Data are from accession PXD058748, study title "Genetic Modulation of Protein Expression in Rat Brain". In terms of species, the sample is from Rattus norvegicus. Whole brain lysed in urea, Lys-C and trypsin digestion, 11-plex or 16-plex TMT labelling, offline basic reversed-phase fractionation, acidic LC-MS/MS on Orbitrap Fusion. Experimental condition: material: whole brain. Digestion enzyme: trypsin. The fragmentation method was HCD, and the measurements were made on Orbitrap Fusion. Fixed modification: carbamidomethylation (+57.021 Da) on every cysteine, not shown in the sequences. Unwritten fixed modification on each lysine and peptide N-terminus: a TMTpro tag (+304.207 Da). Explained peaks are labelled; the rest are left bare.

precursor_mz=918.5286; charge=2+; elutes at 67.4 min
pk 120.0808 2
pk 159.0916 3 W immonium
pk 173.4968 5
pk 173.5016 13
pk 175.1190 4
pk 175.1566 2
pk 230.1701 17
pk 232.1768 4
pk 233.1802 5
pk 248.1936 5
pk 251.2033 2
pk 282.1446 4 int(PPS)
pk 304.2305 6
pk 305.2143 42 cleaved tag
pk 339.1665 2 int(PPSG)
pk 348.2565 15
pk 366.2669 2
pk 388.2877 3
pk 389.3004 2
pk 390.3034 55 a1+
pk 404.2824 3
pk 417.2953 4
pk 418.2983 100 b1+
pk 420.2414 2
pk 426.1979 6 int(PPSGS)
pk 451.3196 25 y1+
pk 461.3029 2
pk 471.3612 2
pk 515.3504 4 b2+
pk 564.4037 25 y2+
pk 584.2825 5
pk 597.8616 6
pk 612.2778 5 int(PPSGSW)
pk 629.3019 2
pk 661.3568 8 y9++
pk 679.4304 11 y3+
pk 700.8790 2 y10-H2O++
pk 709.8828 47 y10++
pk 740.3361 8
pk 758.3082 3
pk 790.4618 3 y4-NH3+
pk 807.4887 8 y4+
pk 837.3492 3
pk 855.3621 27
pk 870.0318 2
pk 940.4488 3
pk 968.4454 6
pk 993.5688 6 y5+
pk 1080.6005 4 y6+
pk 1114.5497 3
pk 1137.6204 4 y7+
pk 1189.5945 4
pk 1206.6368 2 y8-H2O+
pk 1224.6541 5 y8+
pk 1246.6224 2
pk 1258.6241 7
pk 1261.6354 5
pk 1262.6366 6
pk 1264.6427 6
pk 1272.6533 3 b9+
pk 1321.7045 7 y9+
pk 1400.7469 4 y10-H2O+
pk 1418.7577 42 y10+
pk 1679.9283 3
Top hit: LPPSGSWQDLK - 0.99
Elemental formula: C72[13C]14H136N16[15N]4O23 | Calculated monoisotopic mass: 1835.0438 Da | Matched intensity: 68% | Backbone bonds with an ion: 10 of 10 | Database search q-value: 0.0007 | Order not shown by the fragments: none